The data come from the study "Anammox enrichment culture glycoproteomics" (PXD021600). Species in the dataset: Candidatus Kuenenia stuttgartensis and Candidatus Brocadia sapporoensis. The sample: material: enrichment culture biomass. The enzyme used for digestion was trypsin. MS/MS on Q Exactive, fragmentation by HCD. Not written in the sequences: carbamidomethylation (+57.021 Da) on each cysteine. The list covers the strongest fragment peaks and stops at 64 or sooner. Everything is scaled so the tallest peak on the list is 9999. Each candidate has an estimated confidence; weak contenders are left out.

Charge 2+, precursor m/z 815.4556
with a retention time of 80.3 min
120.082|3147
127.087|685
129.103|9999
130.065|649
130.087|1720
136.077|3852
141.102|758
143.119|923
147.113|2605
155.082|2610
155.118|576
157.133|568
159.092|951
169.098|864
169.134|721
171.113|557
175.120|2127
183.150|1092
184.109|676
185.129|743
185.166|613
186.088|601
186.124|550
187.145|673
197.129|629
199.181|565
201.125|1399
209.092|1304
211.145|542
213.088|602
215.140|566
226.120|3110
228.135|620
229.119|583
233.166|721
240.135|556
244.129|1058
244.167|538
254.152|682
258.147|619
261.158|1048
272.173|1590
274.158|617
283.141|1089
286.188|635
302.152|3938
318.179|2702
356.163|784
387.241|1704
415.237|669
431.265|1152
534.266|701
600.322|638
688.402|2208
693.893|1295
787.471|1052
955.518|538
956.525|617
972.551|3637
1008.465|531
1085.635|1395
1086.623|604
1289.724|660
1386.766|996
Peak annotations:
129.10	y1-H2O
302.15	internal PGF
972.55	y10
120.08	immonium F
226.12	b2-H2O
318.18	y3
147.11	y1
688.40	y7
130.09	y1-NH3
1085.64	y11
693.89	y14 2+
431.27	y4
244.13	b2
787.47	y8
261.16	y2
1386.77	y14
415.24	internal PGFI
1289.72	y13
600.32	b12 2+
258.15	internal GSL
956.53	y10-NH3 isotope
240.14	internal GSL-H2O
955.52	y10-NH3
Candidate peptides:
- DKPGFIGQVGSLLGNK (prob. 0.99)
Modified residues: none; Molecular formula: C73H120N20O22; Calculated mass: 1628.8886 Da; Explained intensity: 55%; Bond coverage: 10 of 15; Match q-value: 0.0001; From protein: D-3-phosphoglycerate dehydrogenase (serA, Q1PZY1); Protein's organism: Kuenenia stuttgartiensis